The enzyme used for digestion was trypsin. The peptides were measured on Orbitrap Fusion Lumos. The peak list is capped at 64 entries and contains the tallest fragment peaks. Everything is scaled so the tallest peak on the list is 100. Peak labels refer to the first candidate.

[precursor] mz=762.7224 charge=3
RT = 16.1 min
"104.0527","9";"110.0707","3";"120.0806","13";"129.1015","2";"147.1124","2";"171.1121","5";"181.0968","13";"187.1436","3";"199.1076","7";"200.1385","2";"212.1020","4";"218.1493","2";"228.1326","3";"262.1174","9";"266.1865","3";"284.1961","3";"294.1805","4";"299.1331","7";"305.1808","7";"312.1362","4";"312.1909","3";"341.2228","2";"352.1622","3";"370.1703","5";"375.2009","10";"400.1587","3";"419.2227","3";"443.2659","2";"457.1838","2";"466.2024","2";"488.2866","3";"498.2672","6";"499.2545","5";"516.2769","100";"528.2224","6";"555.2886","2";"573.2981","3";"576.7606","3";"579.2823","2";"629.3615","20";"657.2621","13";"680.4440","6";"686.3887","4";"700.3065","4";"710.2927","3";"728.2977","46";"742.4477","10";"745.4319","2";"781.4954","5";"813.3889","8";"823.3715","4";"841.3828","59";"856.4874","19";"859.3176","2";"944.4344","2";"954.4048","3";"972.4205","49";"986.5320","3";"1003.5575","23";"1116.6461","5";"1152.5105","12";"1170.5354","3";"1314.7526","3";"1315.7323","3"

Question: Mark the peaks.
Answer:
516.28,y5+
841.38,b8+
972.42,b9+
728.30,b7+
1003.56,y9+
629.36,y6+
856.49,y8+
657.26,b6+
120.08,imm. F
181.10,internal PT-H2O
1152.51,b11-H2O+
742.45,y7+
375.20,internal IFN
262.12,internal FN
104.05,imm. M
813.39,a8+
199.11,internal PT
305.18,y3+
299.13,internal PNS
528.22,b5+
498.27,y5-H2O+
1116.65,y10+
370.17,internal PNSA
499.25,y5-NH3+
171.11,internal PT-CO
212.10,internal PN
700.31,a7+
823.37,b8-H2O+
686.39,internal PTIFNL
294.18,internal PTI-H2O
228.13,internal NL
573.30,internal PTIFN
312.19,internal PTI
710.29,b7-H2O+
1170.54,b11+
110.07,imm. H
954.40,b9-H2O+
986.53,y9-NH3+
400.16,b3+
419.22,y4+
1314.75,y12+
576.76,b11-H2O++
488.29,internal IFNL
200.14,y2-H2O+
147.11,y1+
129.10,y1-H2O+
944.43,a9+
218.15,y2+
457.18,b4+

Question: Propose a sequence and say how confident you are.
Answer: FDHGAEAIMPTIFNLIPNSAK
Confidence in the match: 99%

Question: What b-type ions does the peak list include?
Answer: b3, b4, b5, b6, b7, b8, b9 and b11.

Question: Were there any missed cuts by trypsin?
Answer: There are none.